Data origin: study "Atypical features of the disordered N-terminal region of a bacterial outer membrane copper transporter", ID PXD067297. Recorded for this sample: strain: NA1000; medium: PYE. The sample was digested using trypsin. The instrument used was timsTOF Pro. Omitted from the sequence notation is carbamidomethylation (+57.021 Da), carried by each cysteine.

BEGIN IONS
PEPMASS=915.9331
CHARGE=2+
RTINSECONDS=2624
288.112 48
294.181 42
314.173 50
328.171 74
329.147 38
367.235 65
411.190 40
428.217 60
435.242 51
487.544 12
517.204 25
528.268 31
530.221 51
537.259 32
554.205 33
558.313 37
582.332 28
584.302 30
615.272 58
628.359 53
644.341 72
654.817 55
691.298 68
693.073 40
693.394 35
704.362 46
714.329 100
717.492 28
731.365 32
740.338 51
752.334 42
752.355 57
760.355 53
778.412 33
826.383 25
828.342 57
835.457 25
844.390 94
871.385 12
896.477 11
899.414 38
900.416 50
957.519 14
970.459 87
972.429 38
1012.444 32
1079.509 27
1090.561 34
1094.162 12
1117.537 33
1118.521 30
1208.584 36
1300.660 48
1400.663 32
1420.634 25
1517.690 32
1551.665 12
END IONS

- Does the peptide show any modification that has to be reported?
  None.

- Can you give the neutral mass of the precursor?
  Taking the proton mass 1.00728 off the m/z and then multiplying by 2 gives 1829.852 Da.

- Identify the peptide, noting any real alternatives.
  {"EAIVDGEFAFTNQDFK": 0.99}

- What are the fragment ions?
  y(2): 294.181
y(4): 537.259
y(6): 752.355
y(7): 899.414
y(8): 970.459
y(9): 1117.537
y(13): 1517.690
b(3): 314.173
b(5): 528.268
b(7): 714.329
b(10): 1079.509
y(10)-NH3^2+: 615.272